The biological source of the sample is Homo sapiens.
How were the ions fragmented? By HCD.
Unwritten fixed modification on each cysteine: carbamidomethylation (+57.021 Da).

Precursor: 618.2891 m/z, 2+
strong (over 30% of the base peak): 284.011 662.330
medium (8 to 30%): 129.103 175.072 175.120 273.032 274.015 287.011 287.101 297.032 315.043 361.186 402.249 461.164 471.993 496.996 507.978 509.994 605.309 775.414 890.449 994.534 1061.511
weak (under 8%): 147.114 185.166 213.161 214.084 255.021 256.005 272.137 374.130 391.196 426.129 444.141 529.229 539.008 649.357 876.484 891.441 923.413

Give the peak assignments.
y1 (175.120), y3 (361.186), y5 (605.309), y6 (662.330), y7 (775.414), y8 (890.449), y10 (1061.511), b2 (175.072), b5 (461.164), b3-H2O (214.084), b5-NH3 (444.141), internal GND (287.101), internal SGND (374.130)

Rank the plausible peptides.
SSGNDIGPFGER (prob. 0.99)